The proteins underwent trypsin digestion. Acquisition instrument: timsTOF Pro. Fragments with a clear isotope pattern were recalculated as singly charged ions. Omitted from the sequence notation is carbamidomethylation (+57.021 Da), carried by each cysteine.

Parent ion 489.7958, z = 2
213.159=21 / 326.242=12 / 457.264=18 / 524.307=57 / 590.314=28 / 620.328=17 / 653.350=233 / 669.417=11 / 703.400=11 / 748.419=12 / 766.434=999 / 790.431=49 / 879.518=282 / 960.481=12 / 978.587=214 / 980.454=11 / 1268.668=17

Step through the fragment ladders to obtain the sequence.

With a charge of 2+, the precursor at m/z 489.7958 amounts to 977.577 Da as a neutral molecule.

Start at 19.018 (water plus a proton) and follow the y series from the C-terminus:
y 524.307: +505.289 = a gap of unknown composition
y 653.350: +129.043 = E
y 766.434: +113.084 = L/I
y 879.518: +113.084 = L/I
End of the y ladder to MH+: 99.07 = V

b series, reading in from the N-terminus, initial value a proton (1.007):
b2 213.159: +212.152 = maybe L/I + V; order not shown
b3 326.242: +113.083 = L/I
b 669.417: +343.175 = a gap of unknown composition
Final b -> MH+ less water: 291.16 = maybe K + Y; order not shown

Given the precursor mass, the b ion at 669.417 and the y ion at 524.307 break bonds that are 214.13 apart: maybe L/I + T; order not shown

These singly charged ions give only part of the sequence: VLLE<gap 214.13><gap 291.16>. Mass does not tell L from I, so L stands for either.

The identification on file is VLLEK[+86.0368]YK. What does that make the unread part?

- K[+86.0368]: calculated 214.132, observed 214.13
- YK: calculated 291.158, observed 291.16
Whole peptide: calculated 977.580 Da, measured 977.577.

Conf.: 90%
Assigned peaks:
524.307: y3
653.350: y4
766.434: y5
879.518: y6
213.159: b2
326.242: b3
669.417: b5
748.419: y5-H2O
978.587: parent
457.264: int. LEK[+86.0368]
620.328: int. LEK[+86.0368]Y